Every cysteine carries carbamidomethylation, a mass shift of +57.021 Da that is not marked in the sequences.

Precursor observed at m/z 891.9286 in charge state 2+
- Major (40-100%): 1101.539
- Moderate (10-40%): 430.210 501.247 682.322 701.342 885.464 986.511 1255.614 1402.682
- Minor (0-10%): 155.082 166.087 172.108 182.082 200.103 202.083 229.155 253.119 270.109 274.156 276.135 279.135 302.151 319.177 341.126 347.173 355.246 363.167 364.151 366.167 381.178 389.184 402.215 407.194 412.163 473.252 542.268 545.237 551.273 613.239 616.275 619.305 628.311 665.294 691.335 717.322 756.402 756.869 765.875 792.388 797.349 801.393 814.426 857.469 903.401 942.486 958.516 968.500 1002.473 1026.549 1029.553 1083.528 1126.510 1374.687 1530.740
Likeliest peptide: VVRACDLATDPGFQAY [firm]
Chemical formula: C78H119N21O25S; Theoretical neutral mass: 1781.8407 Da; Mass error: +1.1 ppm; Protein: Cadherin-related family member 2 (CDHR2, Q9BYE9); Residues: 893-908; Species: Homo sapiens; Precursor neutral mass: 1781.843 Da; Residues the ladder does not order: V1-R3, A4-D6, P11-G12
Fragment annotation: int. PG 155.082 | int. QA-CO 172.108 | y1 182.082 | int. QA 200.103 | y2 253.119 | int. DPG 270.109 | int. FQ 276.135 | int. PGF 302.151 | int. FQA 347.173 | b3 355.246 | y3-H2O 363.167 | y3-NH3 364.151 | y3 381.178 | int. PGFQ 430.210 | int. PGFQA 501.247 | b10-H2O++ 542.268 | b10++ 551.273 | b12-H2O++ 619.305 | b12++ 628.311 | y6-NH3 665.294 | y6 682.322 | b6 701.342 | b14-H2O++ 756.869 | b14++ 765.875 | b15-H2O++ 792.388 | y7 797.349 | b15++ 801.393 | b7 814.426 | a8 857.469 | b8 885.464 | a9 958.516 | b9-H2O 968.500 | b9 986.511 | b10-H2O 1083.528 | b10 1101.539 | b12 1255.614 | a13 1374.687 | b13 1402.682 | b14 1530.740

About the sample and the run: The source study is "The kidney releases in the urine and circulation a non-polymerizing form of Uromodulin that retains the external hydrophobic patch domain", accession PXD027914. In terms of species, the sample is from Homo sapiens. Cleavage enzyme: chymotrypsin. Fragmentation by HCD.